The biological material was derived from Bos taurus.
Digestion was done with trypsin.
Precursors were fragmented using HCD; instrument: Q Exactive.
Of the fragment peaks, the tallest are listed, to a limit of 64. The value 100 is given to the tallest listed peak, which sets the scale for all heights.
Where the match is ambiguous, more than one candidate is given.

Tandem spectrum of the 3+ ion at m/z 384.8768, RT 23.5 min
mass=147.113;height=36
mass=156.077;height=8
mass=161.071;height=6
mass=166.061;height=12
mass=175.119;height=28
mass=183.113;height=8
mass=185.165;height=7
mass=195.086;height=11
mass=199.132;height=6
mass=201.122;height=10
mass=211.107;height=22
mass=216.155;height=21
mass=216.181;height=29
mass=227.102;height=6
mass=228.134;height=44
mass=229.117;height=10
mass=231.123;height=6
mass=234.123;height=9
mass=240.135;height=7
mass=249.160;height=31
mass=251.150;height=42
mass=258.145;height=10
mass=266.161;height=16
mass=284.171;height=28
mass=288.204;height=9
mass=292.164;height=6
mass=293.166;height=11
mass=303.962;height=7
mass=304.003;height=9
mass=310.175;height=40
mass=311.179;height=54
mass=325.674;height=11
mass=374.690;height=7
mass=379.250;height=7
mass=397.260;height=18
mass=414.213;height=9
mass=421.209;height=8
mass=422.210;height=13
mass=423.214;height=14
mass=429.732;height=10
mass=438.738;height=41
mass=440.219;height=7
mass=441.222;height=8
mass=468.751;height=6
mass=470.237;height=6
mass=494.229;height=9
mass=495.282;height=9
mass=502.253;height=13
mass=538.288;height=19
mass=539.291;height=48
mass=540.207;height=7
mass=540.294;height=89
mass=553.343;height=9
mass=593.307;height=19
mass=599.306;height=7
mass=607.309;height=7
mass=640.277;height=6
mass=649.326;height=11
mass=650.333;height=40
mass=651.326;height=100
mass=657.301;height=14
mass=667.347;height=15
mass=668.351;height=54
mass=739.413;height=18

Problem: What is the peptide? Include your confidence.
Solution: YLHGEGVIHK
Probability correct: 99%

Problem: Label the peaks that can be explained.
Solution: {"y1": 147.113, "y3++": 199.132, "a2": 249.160, "y2-H2O": 266.161, "y2": 284.171, "y3": 397.260, "b3": 414.213, "y8-H2O++": 429.732, "y8++": 438.738, "y9++": 495.282, "y5": 553.343, "b6": 657.301, "y7": 739.413}

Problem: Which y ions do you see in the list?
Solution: y1, y2, y3, y5, y7, y8 and y9.

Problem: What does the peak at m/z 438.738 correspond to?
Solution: That peak, m/z 438.738, is y8++: the last 8 residues (HGEGVIHK), charge 2+.

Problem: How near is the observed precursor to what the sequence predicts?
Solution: With a calculated m/z of 384.8769, the error comes to -0.1 ppm.

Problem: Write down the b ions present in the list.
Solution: b3 and b6.